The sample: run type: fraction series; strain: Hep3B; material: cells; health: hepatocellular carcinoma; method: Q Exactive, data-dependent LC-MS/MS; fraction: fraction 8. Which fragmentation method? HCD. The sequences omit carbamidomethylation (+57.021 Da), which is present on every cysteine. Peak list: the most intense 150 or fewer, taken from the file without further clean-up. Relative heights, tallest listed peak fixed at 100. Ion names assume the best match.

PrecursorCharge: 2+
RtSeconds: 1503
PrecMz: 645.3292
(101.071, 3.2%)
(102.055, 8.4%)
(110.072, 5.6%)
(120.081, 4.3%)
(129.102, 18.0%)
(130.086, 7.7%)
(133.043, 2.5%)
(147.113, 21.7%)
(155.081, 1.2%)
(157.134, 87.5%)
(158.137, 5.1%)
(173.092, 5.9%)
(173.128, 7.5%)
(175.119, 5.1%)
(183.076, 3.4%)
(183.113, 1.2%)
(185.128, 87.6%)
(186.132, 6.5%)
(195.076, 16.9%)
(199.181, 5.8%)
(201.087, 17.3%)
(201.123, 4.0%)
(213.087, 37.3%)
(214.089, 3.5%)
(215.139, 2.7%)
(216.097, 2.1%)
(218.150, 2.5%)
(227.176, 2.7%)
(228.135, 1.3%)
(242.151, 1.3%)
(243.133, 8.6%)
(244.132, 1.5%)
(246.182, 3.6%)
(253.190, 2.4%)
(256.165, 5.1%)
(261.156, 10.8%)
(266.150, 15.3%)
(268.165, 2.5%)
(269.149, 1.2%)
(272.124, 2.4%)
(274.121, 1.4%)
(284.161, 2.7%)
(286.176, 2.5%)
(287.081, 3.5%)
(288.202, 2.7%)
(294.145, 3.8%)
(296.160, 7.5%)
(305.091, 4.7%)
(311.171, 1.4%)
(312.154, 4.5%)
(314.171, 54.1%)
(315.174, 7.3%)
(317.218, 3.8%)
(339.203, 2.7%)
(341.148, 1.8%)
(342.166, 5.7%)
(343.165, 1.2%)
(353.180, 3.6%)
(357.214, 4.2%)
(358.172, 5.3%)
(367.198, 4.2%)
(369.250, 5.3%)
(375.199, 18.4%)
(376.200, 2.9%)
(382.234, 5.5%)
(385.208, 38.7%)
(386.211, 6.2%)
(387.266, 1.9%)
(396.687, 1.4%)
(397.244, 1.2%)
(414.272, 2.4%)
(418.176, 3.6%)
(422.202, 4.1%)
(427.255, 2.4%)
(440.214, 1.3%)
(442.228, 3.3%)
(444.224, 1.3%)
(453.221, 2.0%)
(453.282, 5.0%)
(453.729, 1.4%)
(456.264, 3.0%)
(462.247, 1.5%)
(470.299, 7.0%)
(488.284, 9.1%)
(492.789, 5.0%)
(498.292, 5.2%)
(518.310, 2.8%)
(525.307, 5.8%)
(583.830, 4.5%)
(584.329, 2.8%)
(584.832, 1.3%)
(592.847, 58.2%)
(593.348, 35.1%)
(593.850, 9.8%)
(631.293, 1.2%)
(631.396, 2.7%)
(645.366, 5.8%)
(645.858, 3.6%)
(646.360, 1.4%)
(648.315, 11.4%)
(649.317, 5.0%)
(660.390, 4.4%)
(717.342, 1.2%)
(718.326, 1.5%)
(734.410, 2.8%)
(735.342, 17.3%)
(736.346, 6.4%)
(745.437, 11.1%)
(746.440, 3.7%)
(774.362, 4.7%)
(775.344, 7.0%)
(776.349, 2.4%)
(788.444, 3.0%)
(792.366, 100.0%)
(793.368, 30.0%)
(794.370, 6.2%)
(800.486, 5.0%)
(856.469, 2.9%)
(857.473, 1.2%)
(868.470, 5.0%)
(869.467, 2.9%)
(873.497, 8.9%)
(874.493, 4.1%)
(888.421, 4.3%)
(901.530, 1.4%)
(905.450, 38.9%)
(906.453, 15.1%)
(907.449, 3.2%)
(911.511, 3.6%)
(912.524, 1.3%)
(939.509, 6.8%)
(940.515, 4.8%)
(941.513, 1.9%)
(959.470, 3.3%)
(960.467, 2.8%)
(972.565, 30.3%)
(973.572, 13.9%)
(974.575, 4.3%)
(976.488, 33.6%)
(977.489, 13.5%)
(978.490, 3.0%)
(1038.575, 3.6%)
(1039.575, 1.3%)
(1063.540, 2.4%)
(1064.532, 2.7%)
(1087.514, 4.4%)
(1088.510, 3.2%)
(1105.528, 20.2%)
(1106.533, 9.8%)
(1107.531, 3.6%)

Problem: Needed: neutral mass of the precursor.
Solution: In daltons, 1288.644, from (m/z − 1.00728) × 2.

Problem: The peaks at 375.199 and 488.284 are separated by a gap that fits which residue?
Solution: The residue mass of leucine or isoleucine (L/I) is 113.084, which matches the gap of 113.085.

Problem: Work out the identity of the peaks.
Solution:
y7	792.366
b2	185.128
a2	157.134
b3	314.171
y8	905.450
b4	385.208
y9	976.488
y7 M+1	793.368
y1	147.113
y10	1105.528
y3	375.199
y1-H2O	129.102
internal EA	201.087
y6	735.342
y8 M+1	906.453
y9 M+1	977.489
y5	648.315
y2	261.156
y10 M+1	1106.533
y4	488.284
internal LE	243.133
immonium E	102.055
y1-NH3	130.086
b3-H2O	296.160
b3 M+1	315.174
a5	470.299
y7-NH3	775.344
b2 M+1	186.132
y6 M+1	736.346
y7 M+2	794.370
b4 M+1	386.211
internal EA-CO	173.092
y3-NH3	358.172
b5	498.292
a2 M+1	158.137
y5 M+1	649.317
internal GSC	305.091
y7-H2O	774.362
y10-H2O	1087.514
y8-NH3	888.421
b4-H2O	367.198
a4	357.214
internal LGSC	418.176
y10 M+2	1107.531
internal GSC-H2O	287.081
internal EA-H2O	183.076
y8 M+2	907.449
y10-H2O M+1	1088.510
y9 M+2	978.490
y3 M+1	376.200
internal LE-CO	215.139
a3	286.176
immonium C(cam)	133.043
internal LEAL	427.255
y7-NH3 M+1	776.349
y2-NH3	244.132
y7++	396.687
internal CL	274.121
internal LN	228.135
internal ALG	242.151
y8-H2O++	444.224
y6-H2O	717.342

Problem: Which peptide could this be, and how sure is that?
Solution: ALEALGSCLNNK, 99%